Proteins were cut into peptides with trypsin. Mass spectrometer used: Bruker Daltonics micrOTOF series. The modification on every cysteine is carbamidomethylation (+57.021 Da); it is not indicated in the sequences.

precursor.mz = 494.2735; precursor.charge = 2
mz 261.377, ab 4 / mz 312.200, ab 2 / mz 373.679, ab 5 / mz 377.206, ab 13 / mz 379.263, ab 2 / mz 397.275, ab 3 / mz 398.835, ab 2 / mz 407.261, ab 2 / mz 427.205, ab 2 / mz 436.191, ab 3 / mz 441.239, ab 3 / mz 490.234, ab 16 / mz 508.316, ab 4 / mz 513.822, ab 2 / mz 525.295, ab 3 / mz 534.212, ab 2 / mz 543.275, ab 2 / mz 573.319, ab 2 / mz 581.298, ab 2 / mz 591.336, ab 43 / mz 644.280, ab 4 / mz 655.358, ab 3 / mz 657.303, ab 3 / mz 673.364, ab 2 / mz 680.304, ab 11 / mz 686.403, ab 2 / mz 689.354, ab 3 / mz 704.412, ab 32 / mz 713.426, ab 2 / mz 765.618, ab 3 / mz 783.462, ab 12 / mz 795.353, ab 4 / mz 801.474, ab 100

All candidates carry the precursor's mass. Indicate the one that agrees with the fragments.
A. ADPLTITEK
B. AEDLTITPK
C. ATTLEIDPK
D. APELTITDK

ADPLTITEK (A). Matched fragment ions of the b and y series: 4 for A, 0 for B, 0 for C and 0 for D.

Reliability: very likely, 95%
Peak identities:
377.206 y3
591.336 y5
704.412 y6
801.474 y7
573.319 y5-H2O
686.403 y6-H2O
783.462 y7-H2O